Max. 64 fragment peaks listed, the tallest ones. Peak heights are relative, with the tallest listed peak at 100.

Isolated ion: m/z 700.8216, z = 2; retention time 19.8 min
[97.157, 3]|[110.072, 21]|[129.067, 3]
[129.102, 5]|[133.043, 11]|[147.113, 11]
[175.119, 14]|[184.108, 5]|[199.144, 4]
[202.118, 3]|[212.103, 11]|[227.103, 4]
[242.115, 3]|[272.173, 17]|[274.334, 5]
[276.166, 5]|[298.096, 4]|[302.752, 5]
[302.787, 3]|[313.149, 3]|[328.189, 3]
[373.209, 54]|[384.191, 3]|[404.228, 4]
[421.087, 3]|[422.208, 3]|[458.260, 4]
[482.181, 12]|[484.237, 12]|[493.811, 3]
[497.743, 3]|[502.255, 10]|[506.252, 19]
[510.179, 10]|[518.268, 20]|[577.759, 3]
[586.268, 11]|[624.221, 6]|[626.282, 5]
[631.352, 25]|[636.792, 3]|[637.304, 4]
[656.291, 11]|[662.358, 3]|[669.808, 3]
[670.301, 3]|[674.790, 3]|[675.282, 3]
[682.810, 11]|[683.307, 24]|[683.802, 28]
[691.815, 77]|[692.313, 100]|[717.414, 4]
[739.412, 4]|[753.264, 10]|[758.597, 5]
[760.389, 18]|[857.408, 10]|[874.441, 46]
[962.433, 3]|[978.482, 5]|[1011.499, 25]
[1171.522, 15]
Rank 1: QTC[Carbamidomethyl]HNELNQTR 0.99
Modified residues: carbamidomethylation on C3; Molecular formula: C54H89N21O21S; Share of listed intensity explained: 61%; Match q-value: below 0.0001; Measured neutral mass: 1399.629 Da
Peaks accounted for:
110.072 imm(H)
133.043 imm(C(cam))
175.119 y1
202.118 a2
212.103 b2-H2O
276.166 y2
298.096 int. C[Carbamidomethyl]H
404.228 y3
497.743 y8-NH3++
506.252 y8++
510.179 b4-NH3
518.268 y4
577.759 y9-NH3++
586.268 y9++
624.221 b5-NH3
631.352 y5
636.792 y10++
691.815 prec-H2O++
692.313 prec-NH3++
753.264 b6-NH3
760.389 y6
857.408 y7-NH3
874.441 y7
1011.499 y8
1171.522 y9

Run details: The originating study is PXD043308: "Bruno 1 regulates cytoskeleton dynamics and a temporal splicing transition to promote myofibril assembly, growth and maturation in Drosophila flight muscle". The specimen is from Drosophila melanogaster. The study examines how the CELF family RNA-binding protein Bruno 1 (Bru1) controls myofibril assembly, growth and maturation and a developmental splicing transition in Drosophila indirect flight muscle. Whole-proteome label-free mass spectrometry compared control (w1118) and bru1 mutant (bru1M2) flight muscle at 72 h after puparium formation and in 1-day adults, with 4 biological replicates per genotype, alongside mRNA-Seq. Sample details: material: flight muscle. Proteolysis: trypsin. Run on Q Exactive HF, fragmented with HCD.